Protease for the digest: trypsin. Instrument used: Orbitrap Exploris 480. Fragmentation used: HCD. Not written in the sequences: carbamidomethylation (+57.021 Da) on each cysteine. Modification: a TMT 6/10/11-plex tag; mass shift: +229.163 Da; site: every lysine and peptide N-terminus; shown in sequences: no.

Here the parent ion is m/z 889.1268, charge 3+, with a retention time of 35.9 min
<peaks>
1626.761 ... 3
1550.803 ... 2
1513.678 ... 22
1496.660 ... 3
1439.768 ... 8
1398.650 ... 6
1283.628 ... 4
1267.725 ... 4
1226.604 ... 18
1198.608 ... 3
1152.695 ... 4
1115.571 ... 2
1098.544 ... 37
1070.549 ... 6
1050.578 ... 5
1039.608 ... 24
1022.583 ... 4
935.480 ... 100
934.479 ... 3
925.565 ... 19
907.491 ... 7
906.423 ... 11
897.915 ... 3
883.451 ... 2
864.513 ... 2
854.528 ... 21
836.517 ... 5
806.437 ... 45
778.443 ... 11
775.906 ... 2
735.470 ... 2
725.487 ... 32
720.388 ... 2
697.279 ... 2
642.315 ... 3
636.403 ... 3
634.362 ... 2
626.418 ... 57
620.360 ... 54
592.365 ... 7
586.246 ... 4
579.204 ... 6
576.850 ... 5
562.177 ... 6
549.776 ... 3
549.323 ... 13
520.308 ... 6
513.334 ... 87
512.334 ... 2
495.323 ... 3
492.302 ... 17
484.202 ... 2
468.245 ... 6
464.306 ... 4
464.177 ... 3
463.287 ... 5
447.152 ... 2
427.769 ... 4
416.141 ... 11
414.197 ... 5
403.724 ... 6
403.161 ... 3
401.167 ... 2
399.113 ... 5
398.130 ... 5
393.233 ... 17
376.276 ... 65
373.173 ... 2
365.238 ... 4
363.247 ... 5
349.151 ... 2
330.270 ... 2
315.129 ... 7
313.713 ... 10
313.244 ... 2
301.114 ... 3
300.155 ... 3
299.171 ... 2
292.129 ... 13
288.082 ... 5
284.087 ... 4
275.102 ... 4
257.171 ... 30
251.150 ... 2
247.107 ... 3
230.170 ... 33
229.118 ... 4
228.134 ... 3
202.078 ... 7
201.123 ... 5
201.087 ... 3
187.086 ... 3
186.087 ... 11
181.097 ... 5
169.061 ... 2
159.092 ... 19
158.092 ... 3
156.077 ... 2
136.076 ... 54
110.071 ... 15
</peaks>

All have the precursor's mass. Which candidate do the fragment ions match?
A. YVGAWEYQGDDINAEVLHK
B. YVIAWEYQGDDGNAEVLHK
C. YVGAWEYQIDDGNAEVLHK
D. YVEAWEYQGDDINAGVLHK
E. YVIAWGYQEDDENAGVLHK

Option A. For the b and y ions, the match counts are 31 for A, 16 for B, 24 for C, 9 for D and 9 for E.

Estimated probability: 0.99
Fragment assignments:
  110.071 Imm-H
  136.076 Imm-Y
  158.092 internal QG-CO
  159.092 Imm-W
  186.087 internal QG
  201.087 internal AE
  201.123 internal DI-CO
  228.134 internal IN
  229.118 internal DI
  230.170 whole tag
  251.150 internal LH
  257.171 y2++
  288.082 internal GDD
  292.129 internal YQ
  299.171 internal INA
  300.155 internal AEV
  301.114 internal QGD
  313.713 y3++
  315.129 internal NAE
  349.151 internal YQG
  363.247 y4++
  365.238 a1
  376.276 y1
  393.233 b1
  401.167 internal GDDI
  414.197 internal DINA
  416.141 internal QGDD
  427.769 y5++
  463.287 y6++
  464.177 internal YQGD
  464.306 a2
  492.302 b2
  495.323 y2-H2O
  513.334 y2
  520.308 y7++
  549.323 b3
  576.850 y8++
  592.365 a4
  620.360 b4
  626.418 y3
  634.362 y9++
  720.388 y11++
  725.487 y4
  775.906 y12-NH3++
  778.443 a5
  806.437 b5
  836.517 y5-H2O
  854.528 y5
  883.451 parent-NH3+++
  907.491 a6
  925.565 y6
  935.480 b6
  1022.583 y7-NH3
  1039.608 y7
  1070.549 a7
  1098.544 b7
  1152.695 y8
  1198.608 a8
  1226.604 b8
  1267.725 y9
  1283.628 b9
  1398.650 b10
  1439.768 y11
  1496.660 b11-NH3
  1513.678 b11
  1550.803 y12-NH3
  1626.761 b12